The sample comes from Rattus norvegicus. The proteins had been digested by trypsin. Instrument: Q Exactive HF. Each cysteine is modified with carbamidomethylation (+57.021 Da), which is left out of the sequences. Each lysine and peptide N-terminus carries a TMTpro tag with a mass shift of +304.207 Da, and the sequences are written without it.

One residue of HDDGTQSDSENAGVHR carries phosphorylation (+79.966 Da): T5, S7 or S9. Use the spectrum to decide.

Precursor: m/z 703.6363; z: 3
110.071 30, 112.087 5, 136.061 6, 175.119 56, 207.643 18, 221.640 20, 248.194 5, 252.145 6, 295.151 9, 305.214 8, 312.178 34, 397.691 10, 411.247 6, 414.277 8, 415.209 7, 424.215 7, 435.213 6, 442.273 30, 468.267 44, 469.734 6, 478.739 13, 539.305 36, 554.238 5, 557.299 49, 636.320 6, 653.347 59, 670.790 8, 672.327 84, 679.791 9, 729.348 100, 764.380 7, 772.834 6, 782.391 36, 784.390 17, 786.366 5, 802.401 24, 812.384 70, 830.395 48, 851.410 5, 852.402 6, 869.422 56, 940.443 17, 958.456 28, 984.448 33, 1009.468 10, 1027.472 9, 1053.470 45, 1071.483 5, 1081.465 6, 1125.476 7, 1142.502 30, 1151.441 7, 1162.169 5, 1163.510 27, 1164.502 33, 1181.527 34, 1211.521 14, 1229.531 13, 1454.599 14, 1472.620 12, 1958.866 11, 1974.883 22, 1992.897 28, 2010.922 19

Placement on S7 fits b5 at 830.395, b6 at 958.456 and y10 at 1151.441; placement on T5 does not. The assignment to S7 agrees with y8 2+ at 435.213, y8 at 869.422 and y9 at 984.448, while the assignment to S9 does not. The location is S7: HDDGTQS(ph)DSENAGVHR.

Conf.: 0.99
Interpreted peaks: 110.071 [Imm-H] | 112.087 [Imm-R-NH3] | 175.119 [y1] | 221.640 [b1 2+] | 295.151 [y2-NH3] | 305.214 [intact tag] | 312.178 [y2] | 411.247 [y3] | 414.277 [a1] | 435.213 [y8 2+] | 442.273 [b1] | 468.267 [y4] | 539.305 [y5] | 557.299 [b2] | 636.320 [y6-NH3] | 653.347 [y6] | 672.327 [b3] | 679.791 [b10-H3PO4 2+] | 729.348 [b4] | 764.380 [y7-H2O] | 782.391 [y7] | 802.401 [a5] | 812.384 [b5-H2O] | 830.395 [b5] | 851.410 [y8-H2O] | 852.402 [y8-NH3] | 869.422 [y8] | 940.443 [b6-H2O] | 958.456 [b6] | 984.448 [y9] | 1027.472 [b7-H3PO4] | 1053.470 [y10-H3PO4] | 1142.502 [b8-H3PO4] | 1151.441 [y10] | 1181.527 [y11-H3PO4] | 1229.531 [b9-H3PO4] | 1472.620 [b11-H3PO4]